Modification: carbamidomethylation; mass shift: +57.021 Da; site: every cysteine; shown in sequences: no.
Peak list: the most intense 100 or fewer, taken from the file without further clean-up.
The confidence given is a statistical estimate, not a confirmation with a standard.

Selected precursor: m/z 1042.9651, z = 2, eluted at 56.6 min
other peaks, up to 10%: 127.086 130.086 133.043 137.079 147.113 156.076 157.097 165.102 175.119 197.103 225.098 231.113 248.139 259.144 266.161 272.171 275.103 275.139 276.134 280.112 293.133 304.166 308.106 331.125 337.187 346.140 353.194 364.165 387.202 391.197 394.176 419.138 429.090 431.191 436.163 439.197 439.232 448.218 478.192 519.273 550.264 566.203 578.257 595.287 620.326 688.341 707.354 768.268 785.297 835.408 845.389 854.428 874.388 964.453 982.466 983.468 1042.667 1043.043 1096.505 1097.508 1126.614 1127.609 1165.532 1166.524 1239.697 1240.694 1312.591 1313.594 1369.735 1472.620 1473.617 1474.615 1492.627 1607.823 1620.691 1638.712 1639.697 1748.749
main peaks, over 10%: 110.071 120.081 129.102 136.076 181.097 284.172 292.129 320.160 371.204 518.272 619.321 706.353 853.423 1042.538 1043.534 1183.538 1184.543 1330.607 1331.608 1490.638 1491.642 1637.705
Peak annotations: y(1) at 147.113; y(2) at 284.172; y(3) at 371.204; y(4) at 518.272; y(5) at 619.321; y(6) at 706.353; y(7) at 853.423; y(8) at 982.466; y(9) at 1096.505; y(10) at 1183.538; y(11) at 1330.607; y(12) at 1490.638; y(13) at 1637.705; b(2) at 157.097; b(3) at 320.160; b(4) at 448.218; b(5) at 595.287; y(1)-NH3 at 130.086; y(2)-H2O at 266.161; y(3)-H2O at 353.194; y(6)-H2O at 688.341; y(7)-H2O at 835.408; y(8)-H2O at 964.453; y(10)-H2O at 1165.532; y(11)-H2O at 1312.591; y(12)-H2O at 1472.620; y(12)-NH3 at 1473.617; y(13)-NH3 at 1620.691; y(14)-NH3 at 1748.749; y(14)-H2O++ at 874.388; b(4)-NH3 at 431.191; b(5)-NH3 at 578.257; a(2) at 129.102; int SH-CO at 197.103; int SH at 225.098; int QF-CO at 248.139; int QF at 276.134; int FC-CO at 280.112; int YQ at 292.129; int FC at 308.106; int SNE at 331.125; int VYQ at 391.197; int QFC at 436.163; int YQF at 439.197; int FSNE at 478.192; imm H at 110.071; imm F at 120.081; imm C(cam) at 133.043; imm Y at 136.076; imm Y isotope at 137.079; int YQ isotope at 293.133; y(4) isotope at 519.273; y(5) isotope at 620.326; y(6) isotope at 707.354; y(7) isotope at 854.428; y(8) isotope at 983.468; y(9) isotope at 1097.508; y(10) isotope at 1184.543; y(11)-H2O isotope at 1313.594; y(11) isotope at 1331.608; y(12)-NH3 isotope at 1474.615; y(12) isotope at 1491.642; y(13) isotope at 1638.712
ID: GVYQFCFSNEFSTFSHK, firm
Modifications: only the fixed ones | Chemical formula: C96H129N23O28S | Precursor mass error: +2.8 ppm | Matched intensity: 77% | Precursor neutral mass: 2083.916 Da | Order taken from the database: G1-V2

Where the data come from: Species of origin: Homo sapiens. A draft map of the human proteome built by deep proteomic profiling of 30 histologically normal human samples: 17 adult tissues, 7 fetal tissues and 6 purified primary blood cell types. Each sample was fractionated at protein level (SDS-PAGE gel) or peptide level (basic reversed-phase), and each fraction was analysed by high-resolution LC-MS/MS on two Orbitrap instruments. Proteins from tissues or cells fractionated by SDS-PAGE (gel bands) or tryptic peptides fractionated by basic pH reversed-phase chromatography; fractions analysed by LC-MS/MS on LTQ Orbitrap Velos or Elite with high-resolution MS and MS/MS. Sample conditions: clinical group: histologically normal; time: fetal; material: testis; extract: SDS-PAGE gel protein fractionation; method: gel fractionation, LTQ Orbitrap Velos; fraction: 20. Protease used: trypsin. Ion dissociation was performed by HCD.